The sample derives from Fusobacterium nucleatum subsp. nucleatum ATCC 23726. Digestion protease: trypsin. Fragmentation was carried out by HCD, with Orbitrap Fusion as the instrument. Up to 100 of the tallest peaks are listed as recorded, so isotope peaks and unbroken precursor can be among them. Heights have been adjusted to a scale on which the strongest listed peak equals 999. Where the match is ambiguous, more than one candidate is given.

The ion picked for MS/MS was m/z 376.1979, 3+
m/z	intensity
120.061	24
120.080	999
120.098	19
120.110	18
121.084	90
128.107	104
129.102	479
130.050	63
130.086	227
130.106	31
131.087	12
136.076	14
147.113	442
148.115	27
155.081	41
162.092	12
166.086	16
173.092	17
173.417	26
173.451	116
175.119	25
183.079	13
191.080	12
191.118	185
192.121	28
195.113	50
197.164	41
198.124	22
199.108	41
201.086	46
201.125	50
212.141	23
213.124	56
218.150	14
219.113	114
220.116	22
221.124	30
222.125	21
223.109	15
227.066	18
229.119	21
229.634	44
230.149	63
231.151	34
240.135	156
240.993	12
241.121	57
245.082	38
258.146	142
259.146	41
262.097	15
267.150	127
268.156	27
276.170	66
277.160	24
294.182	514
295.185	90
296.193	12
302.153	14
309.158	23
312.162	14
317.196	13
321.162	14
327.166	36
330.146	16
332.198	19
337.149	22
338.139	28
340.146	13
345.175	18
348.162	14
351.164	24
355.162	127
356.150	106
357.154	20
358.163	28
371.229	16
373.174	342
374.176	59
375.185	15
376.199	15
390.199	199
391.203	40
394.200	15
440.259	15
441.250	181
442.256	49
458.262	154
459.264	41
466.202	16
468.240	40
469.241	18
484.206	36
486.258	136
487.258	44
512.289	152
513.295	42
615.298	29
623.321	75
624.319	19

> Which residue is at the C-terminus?
K = lysine.

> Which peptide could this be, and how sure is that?
KEDIEAFFK, probability 0.99

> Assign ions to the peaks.
120.080 (F immonium) | 121.084 (F immonium iso1) | 129.102 (y1-H2O) | 130.086 (y1-NH3) | 130.106 (y1-H2O iso1) | 131.087 (y1-NH3 iso1) | 147.113 (y1) | 148.115 (y1 iso1) | 173.092 (int EA-CO) | 191.118 (int AF-CO) | 192.121 (int AF-CO iso1) | 201.086 (int EA) | 201.125 (int DI-CO) | 219.113 (int AF) | 220.116 (int AF iso1) | 229.119 (int DI) | 230.149 (a2) | 240.135 (b2-H2O) | 241.121 (b2-NH3) | 258.146 (b2) | 259.146 (b2 iso1) | 276.170 (y2-H2O) | 277.160 (y2-NH3) | 294.182 (y2) | 295.185 (y2 iso1) | 312.162 (y5-H2O++) | 345.175 (a3) | 355.162 (b3-H2O) | 356.150 (b3-NH3) | 357.154 (b3-NH3 iso1) | 358.163 (int EDI) | 373.174 (b3) | 374.176 (b3 iso1) | 376.199 (prec+++) | 441.250 (y3) | 442.256 (y3 iso1) | 458.262 (a4) | 459.264 (a4 iso1) | 468.240 (b4-H2O) | 469.241 (b4-H2O iso1) | 486.258 (b4) | 487.258 (b4 iso1) | 512.289 (y4) | 513.295 (y4 iso1) | 615.298 (b5) | 623.321 (y5-H2O) | 624.319 (y5-H2O iso1)

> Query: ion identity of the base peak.
That peak, m/z 120.080, is F immonium: the immonium ion of phenylalanine.

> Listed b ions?
b2, b3, b4 and b5.

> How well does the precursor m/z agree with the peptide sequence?
Expected m/z 376.1975; deviation +1.1 ppm.

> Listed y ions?
y1, y2, y3 and y4.